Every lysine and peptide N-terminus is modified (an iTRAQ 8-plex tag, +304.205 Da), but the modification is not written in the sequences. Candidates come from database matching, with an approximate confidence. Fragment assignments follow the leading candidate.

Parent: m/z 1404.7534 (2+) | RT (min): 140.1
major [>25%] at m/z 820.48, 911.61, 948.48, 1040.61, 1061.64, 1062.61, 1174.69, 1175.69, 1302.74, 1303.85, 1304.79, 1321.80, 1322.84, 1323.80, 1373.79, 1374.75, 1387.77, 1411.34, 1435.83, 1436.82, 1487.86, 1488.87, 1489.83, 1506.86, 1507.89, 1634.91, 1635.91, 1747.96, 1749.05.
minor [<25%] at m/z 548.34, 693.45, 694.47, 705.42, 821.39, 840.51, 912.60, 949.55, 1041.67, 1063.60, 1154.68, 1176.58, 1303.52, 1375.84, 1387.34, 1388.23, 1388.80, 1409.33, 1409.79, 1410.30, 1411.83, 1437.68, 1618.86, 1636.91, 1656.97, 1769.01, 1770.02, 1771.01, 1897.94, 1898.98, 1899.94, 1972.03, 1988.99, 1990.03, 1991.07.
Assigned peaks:
m/z 693.45: y4
m/z 840.51: y5
m/z 911.61: y6
m/z 1040.61: y7
m/z 1321.80: y10
m/z 1435.83: y11
m/z 1506.86: y12
m/z 1634.91: y13
m/z 1747.96: y14
m/z 705.42: b4
m/z 820.48: b5
m/z 948.48: b6
m/z 1061.64: b7
m/z 1174.69: b8
m/z 1302.74: b9
m/z 1373.79: b10
m/z 1487.86: b11
m/z 1769.01: b14
m/z 1897.94: b15
m/z 1972.03: y16-NH3
m/z 548.34: a3
m/z 821.39: b5 M+1
m/z 912.60: y6 M+1
m/z 949.55: b6 M+1
m/z 1041.67: y7 M+1
m/z 1062.61: b7 M+1
m/z 1175.69: b8 M+1
m/z 1322.84: y10 M+1
m/z 1507.89: y12 M+1
m/z 1635.91: y13 M+1
m/z 1749.05: y14 M+1
m/z 1770.02: b14 M+1
What it could be:
1. GTLEDQIIQANPALEAFGNAK, probability 0.99
Modifications: only the fixed ones
Molecular formula: C110[13C]14H202N32[15N]2O39
Monoisotopic mass: 2807.5279 Da
Mass error: -12.7 ppm
Backbone bonds with an ion: 12 of 20

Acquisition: Source species: Rattus norvegicus. The sample: strain: Sprague Dawley; material: primary neonatal cardiomyocytes; treatment: anti-Flag immunoprecipitation; medium: DMEM/F12 with 10% fetal bovine serum; mixed conditions: 3 Flag-MEF2A transfected and 3 non-transfected control IPs. Peptides were generated by digestion with trypsin. The instrument in this experiment was Orbitrap Fusion; ions were fragmented by CID. Fragment masses are of low resolution, good to about 0.5 m/z.